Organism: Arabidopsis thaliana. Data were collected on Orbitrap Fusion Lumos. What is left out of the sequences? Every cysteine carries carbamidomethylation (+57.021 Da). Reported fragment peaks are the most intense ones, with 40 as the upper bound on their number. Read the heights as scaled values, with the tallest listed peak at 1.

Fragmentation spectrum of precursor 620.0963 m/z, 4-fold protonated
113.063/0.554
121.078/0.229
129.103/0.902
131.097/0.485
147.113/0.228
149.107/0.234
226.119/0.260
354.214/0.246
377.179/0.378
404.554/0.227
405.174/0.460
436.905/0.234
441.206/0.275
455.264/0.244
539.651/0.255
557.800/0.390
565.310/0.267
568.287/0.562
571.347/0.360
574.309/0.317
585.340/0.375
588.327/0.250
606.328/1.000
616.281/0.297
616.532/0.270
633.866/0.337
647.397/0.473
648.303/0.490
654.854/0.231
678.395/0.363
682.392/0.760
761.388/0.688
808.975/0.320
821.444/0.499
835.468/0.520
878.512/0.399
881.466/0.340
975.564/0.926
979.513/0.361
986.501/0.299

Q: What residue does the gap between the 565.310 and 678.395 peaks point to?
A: Observed 113.085, residue mass 113.084, matched to leucine or isoleucine (L/I).

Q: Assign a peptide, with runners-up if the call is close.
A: KGM(ox)SVELPQKPPPPPSLLDRFK
Assignment confidence: 0.99

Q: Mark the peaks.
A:
- y1, 147.113
- y4, 565.310
- y5, 678.395
- y7, 878.512
- y8, 975.564
- y10²⁺, 585.340
- y11²⁺, 633.866
- y12²⁺, 682.392
- y12³⁺, 455.264
- b6, 648.303
- b7, 761.388
- b9, 986.501
- b10²⁺, 557.800
- b11²⁺, 606.328
- b11³⁺, 404.554
- b12²⁺, 654.854
- b12³⁺, 436.905
- y1-H2O, 129.103
- internal PQ, 226.119
- internal PQK, 354.214

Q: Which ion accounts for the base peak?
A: At m/z 606.328 the ion is b11²⁺, which denotes the first 11 residues (KGMSVELPQKP), charge 2+.